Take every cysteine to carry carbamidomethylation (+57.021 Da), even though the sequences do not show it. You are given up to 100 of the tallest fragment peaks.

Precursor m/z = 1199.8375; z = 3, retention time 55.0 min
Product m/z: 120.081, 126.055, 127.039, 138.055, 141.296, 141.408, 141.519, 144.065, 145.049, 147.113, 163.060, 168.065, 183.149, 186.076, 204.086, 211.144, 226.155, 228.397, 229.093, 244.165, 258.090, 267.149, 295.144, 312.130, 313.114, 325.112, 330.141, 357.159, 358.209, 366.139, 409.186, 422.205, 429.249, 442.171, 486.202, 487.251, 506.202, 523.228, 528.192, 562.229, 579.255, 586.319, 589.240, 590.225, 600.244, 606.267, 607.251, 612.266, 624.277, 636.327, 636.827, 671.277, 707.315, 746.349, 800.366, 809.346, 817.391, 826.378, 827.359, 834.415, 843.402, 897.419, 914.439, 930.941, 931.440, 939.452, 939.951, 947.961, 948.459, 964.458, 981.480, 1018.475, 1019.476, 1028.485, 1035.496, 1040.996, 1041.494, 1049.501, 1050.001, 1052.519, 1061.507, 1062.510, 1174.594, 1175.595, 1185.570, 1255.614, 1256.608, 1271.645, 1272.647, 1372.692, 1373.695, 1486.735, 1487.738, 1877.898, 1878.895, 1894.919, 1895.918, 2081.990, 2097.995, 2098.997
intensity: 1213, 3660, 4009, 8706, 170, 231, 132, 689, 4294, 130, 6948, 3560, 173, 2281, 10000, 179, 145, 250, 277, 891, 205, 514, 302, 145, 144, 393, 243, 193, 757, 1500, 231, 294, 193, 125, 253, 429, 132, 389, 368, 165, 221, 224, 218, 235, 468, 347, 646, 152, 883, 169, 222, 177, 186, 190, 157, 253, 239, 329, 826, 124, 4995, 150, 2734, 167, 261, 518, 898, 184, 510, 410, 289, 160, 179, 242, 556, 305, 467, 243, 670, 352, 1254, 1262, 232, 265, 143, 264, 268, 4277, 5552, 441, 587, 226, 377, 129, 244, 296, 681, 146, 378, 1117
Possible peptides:
#1 FFN(HexNAc2Hex8)NTPLFAPCVENPK (prob. 90%)
PTMs: an N-glycan of composition HexNAc2Hex8 on N3
Chemical formula: C152H233N23O74S
Calculated monoisotopic mass: 3596.4897 Da
Precursor error: +0.3 ppm
Explained intensity: 68%
Backbone bonds with an ion: 14 of 15
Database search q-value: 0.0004
Matched peaks: 120.081 -> Imm-F, 138.055 -> oxonium HexNAc fragment, 144.065 -> oxonium HexNAc fragment, 147.113 -> y1, 168.065 -> oxonium HexNAc-2H2O, 183.149 -> internal PL-CO, 186.076 -> oxonium HexNAc-H2O, 204.086 -> oxonium HexNAc, 211.144 -> internal PL, 226.155 -> y2-H2O, 229.093 -> internal NN, 244.165 -> y2, 258.090 -> internal PC, 267.149 -> a2, 295.144 -> b2, 312.130 -> internal NNT-H2O, 330.141 -> internal NNT, 357.159 -> internal PCV, 358.209 -> y3, 366.139 -> oxonium HexHexNAc, 409.186 -> b3, 422.205 -> y7^2, 429.249 -> internal PLFA, 486.202 -> internal PCVE, 487.251 -> y4, 506.202 -> b4-NH3, 523.228 -> b4, 528.192 -> oxonium Hex2HexNAc, 586.319 -> y5, 600.244 -> internal PCVEN, 606.267 -> b5-H2O, 607.251 -> b5-NH3, 624.277 -> b5, 636.327 -> y11^2, 636.827 -> y11^2 M+1, 746.349 -> y6, 817.391 -> b7-NH3, 826.378 -> y7-NH3, 834.415 -> b7, 843.402 -> y7, 897.419 -> y8-NH3, 914.439 -> y8, 947.961 -> Y0^2, 964.458 -> b8-NH3, 981.480 -> b8, 1035.496 -> b9-NH3, 1049.501 -> Y1^2, 1052.519 -> b9, 1061.507 -> y9, 1062.510 -> y9 M+1, 1174.594 -> y10, 1175.595 -> y10 M+1, 1271.645 -> y11, 1272.647 -> y11 M+1, 1372.692 -> y12, 1373.695 -> y12 M+1, 1486.735 -> y13, 1487.738 -> y13 M+1, 1894.919 -> Y0, 2097.995 -> Y1

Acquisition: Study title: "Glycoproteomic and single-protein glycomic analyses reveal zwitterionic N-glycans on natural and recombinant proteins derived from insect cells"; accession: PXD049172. The study covers Spodoptera frugiperda and Trichoplusia ni. Recorded for this sample: strain: Sf9; material: whole cell lysate; medium: IPL-41 medium without additives; time: 4 days; extract: tryptic glycopeptides, IP-HILIC enriched; fraction: IP-HILIC fraction 35. Enzyme: trypsin. MS/MS acquired on Orbitrap Exploris 480.